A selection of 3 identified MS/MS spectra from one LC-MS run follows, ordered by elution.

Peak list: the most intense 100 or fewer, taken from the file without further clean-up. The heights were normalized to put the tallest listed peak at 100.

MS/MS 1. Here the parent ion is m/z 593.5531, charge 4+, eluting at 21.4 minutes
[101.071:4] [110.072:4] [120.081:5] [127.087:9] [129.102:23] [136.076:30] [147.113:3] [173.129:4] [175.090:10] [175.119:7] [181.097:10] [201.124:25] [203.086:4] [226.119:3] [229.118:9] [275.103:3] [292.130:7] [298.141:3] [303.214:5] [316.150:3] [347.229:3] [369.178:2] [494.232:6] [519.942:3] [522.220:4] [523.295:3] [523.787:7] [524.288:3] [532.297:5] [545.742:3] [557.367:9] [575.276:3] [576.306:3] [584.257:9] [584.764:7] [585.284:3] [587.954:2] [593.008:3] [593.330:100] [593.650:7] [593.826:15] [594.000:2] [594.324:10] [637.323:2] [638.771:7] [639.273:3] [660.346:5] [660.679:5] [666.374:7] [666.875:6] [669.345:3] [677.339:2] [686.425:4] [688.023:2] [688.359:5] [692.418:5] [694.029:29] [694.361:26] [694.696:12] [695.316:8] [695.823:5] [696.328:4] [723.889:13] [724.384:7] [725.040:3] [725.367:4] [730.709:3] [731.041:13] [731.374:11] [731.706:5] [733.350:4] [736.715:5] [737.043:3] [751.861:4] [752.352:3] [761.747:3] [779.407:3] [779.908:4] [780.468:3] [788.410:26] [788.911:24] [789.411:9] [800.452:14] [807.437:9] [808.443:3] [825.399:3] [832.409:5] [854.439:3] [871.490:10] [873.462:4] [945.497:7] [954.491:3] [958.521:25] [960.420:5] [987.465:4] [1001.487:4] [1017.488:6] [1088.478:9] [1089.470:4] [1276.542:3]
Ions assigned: y1 at 175.12, y2 at 303.21, y5 at 692.42, y6 at 807.44, y8++ at 532.30, y15++ at 954.49, y16+++ at 660.35, y17+++ at 694.03, y18+++ at 736.72, b2 at 292.13, y8-H2O++ at 523.30, y8-NH3++ at 523.79, y15-H2O++ at 945.50, b2-NH3 at 275.10, Q immonium at 101.07, F immonium at 120.08, Y immonium at 136.08, y8-NH3++ iso1 at 524.29, y16+++ iso1 at 660.68, y17+++ iso1 at 694.36, y17+++ iso2 at 694.70, y18+++ iso1 at 737.04, y6 iso1 at 808.44
Rank 1: YQTALTRTEEDQKDFLEKR, 99%
Precursor mass error: +0.7 ppm
Protein match: HlyD family efflux transporter periplasmic adaptor subunit (Amuc_0694, B2UPZ6)
Position in protein: 115-133
Measured neutral mass: 2370.183 Da
Order not shown by the fragments: L5-D11, Q12-K13, F15-E17
Looks chimeric with: DLSANEPITVK [z=2] - y1 at 147.11, b2 at 229.12, b3 at 316.15, y3 at 347.23, y5 at 557.37, y7 at 800.45, y8 at 871.49, y9 at 958.52

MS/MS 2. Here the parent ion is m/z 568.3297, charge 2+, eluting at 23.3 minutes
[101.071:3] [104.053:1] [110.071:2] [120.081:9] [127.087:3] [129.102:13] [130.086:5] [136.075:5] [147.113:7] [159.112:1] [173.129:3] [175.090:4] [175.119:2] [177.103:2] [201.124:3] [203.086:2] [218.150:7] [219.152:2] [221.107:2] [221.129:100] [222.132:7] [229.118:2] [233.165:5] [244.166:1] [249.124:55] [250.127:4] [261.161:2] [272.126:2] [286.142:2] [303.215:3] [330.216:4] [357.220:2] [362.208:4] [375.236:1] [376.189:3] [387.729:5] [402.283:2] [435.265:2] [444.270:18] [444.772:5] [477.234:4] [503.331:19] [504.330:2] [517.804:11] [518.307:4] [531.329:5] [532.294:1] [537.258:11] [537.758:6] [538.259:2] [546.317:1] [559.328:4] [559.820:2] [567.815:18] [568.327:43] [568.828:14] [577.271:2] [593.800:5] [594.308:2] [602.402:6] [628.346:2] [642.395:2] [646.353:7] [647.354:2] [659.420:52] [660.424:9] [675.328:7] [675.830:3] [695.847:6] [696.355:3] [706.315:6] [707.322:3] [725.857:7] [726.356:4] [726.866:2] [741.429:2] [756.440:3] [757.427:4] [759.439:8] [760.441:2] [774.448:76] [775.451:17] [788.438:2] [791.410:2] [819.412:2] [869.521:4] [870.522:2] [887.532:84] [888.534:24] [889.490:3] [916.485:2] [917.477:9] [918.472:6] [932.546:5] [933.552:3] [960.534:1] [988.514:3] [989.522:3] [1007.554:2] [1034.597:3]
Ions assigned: y1 at 147.11, y2 at 303.22, y3 at 402.28, y4 at 503.33, y5 at 602.40, y6 at 659.42, y6++ at 330.22, y7 at 774.45, y7++ at 387.73, y8 at 887.53, y8++ at 444.27, y9 at 1034.60, y9++ at 517.80, b2 at 249.12, b3 at 362.21, b4 at 477.23, y1-H2O at 129.10, y1-NH3 at 130.09, y6-NH3 at 642.40, y7-H2O at 756.44, y7-NH3 at 757.43, y8-H2O at 869.52, y8-H2O++ at 435.27, a2 at 221.13, precursor-H2O++ at 559.33, precursor-NH3++ at 559.82, precursor++ at 568.33, internal-VT-CO at 173.13, internal-VT at 201.12, internal-LD at 229.12, internal-FL-CO at 233.17, internal-FL at 261.16, internal-DGV at 272.13, internal-LDG at 286.14, internal-FLD at 376.19, F immonium at 120.08, a2 iso1 at 222.13, b2 iso1 at 250.13, y8++ iso1 at 444.77, y4 iso1 at 504.33, y9++ iso1 at 518.31, precursor++ iso1 at 568.83, y6 iso1 at 660.42, y7 iso1 at 775.45, y8-H2O iso1 at 870.52, y8 iso1 at 888.53
Rank 1: TFLDGVTVRK, 99%
Precursor mass error: +4.5 ppm
Protein match: Leucine--tRNA ligase (leuS, B2UM29)
Position in protein: 834-843
Measured neutral mass: 1134.645 Da
Order not shown by the fragments: none

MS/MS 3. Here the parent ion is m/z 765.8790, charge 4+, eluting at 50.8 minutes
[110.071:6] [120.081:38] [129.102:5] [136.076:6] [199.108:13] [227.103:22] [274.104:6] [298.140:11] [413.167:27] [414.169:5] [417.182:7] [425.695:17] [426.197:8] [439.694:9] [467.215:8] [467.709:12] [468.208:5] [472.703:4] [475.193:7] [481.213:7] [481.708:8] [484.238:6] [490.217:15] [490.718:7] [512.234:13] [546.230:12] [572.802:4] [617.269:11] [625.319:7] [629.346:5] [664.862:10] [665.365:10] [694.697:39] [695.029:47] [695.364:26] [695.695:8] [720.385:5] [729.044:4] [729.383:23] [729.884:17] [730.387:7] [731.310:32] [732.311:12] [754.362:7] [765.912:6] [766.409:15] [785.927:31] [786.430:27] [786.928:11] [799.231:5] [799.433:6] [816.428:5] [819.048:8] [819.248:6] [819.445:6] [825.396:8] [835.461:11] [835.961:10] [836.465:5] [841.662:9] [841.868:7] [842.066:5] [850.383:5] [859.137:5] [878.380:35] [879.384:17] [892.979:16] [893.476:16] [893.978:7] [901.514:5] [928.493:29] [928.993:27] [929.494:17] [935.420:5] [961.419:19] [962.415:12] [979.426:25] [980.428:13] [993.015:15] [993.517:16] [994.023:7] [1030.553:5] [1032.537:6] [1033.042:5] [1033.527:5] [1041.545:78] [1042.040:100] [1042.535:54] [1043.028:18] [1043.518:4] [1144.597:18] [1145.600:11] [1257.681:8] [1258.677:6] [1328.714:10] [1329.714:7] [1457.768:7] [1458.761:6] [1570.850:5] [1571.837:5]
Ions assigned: y8 at 901.51, y9 at 1030.55, y10 at 1144.60, y10++ at 572.80, y11 at 1257.68, y11++ at 629.35, y12 at 1328.71, y12++ at 664.86, y13 at 1457.77, y13++ at 729.38, y14 at 1570.85, y14++ at 785.93, y15++ at 835.46, y16++ at 892.98, y17++ at 928.49, y18++ at 993.02, y19++ at 1041.55, y19+++ at 694.70, b4 at 475.19, b5 at 546.23, b6 at 617.27, b7 at 731.31, b8 at 878.38, b8++ at 439.69, b9 at 979.43, b9++ at 490.22, y13-H2O++ at 720.39, y19-H2O++ at 1032.54, b9-H2O at 961.42, b9-H2O++ at 481.21, b9-NH3++ at 481.71, a8 at 850.38, internal-TP at 199.11, internal-PE at 227.10, internal-PEA at 298.14, internal-PEAD at 413.17, internal-PEADV at 512.23, internal-PEADVL at 625.32, H immonium at 110.07, F immonium at 120.08, Y immonium at 136.08, internal-PEAD iso1 at 414.17, b9++ iso1 at 490.72, y12++ iso1 at 665.37, y19+++ iso1 at 695.03, y19+++ iso2 at 695.36, y19+++ iso3 at 695.70, y13++ iso1 at 729.88, y13++ iso2 at 730.39, b7 iso1 at 732.31, y14++ iso1 at 786.43, y14++ iso2 at 786.93, y15++ iso1 at 835.96, y15++ iso2 at 836.47, b8 iso1 at 879.38, y16++ iso1 at 893.48, y16++ iso2 at 893.98, y17++ iso1 at 928.99, y17++ iso2 at 929.49, b9-H2O iso1 at 962.42, b9 iso1 at 980.43, y18++ iso1 at 993.52, y18++ iso2 at 994.02, y19-H2O++ iso1 at 1033.04, y19++ iso1 at 1042.04, y19++ iso2 at 1042.54, y19++ iso3 at 1043.03, y10 iso1 at 1145.60, y11 iso1 at 1258.68, y12 iso1 at 1329.71, y13 iso1 at 1458.76
Rank 1: SSYHAANFTPEADVLEAINEDLRKAGEL, 99%
Precursor mass error: +1.1 ppm
Protein match: Lipoyl synthase (lipA, B2UR33)
Position in protein: 285-312
Measured neutral mass: 3059.487 Da
Order not shown by the fragments: S1-H4, D21-L28

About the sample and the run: The specimen is from Akkermansia muciniphila ATCC BAA-835. Sample details: strain: MucT (ATCC BAA-835); material: cells; medium: basal medium; treatment: vehicle control; time: 21 h. Protease: trypsin. Instrument: Orbitrap Exploris 480; fragmentation: HCD.